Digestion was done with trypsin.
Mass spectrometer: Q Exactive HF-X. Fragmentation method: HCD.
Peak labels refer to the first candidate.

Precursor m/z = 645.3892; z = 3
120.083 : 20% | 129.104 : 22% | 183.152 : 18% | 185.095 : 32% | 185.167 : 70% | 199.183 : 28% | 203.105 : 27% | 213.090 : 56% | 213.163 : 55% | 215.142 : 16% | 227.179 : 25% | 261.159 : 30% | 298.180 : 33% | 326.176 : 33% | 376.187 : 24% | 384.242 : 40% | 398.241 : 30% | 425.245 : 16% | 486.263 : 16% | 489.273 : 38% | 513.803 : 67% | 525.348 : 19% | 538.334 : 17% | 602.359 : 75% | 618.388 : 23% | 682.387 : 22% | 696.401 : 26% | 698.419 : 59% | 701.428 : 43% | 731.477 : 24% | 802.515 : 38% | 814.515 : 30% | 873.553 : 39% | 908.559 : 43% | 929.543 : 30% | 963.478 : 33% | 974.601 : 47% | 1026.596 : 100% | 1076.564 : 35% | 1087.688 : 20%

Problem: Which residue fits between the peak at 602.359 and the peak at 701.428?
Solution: The match is valine (V): gap 99.069, residue mass 99.068.

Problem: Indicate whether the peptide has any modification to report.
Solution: The answer is no.

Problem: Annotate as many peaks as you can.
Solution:
ion	m/z
y10+	1026.596
y6+	602.359
a2+	185.167
y10++	513.803
b6+	698.419
int(PD)	213.090
b2+	213.163
y7+	701.428
b8+	908.559
y5+	489.273
int(LPD)	326.176
int(PD-CO)	185.095
b7++	398.241
y8+	814.515
y9+	929.543
y3+	261.159
int(LI-CO)	199.183
int(LI)	227.179
y4+	376.187
y1-H2O+	129.104
int(PDLVL)	538.334
int(PDLV)	425.245
int(LKDE)	486.263

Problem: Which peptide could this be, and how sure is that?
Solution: VLKDELPLPDLVLIDGGK
Confidence in the match: near certain
Looks chimeric with: TTLTAAITSVLAK, 2+, precursor 645.40. Ions: b2+ 203.105, y6+ 618.388, y7+ 731.477, y8+ 802.515, y9+ 873.553, y10+ 974.601, y11+ 1087.688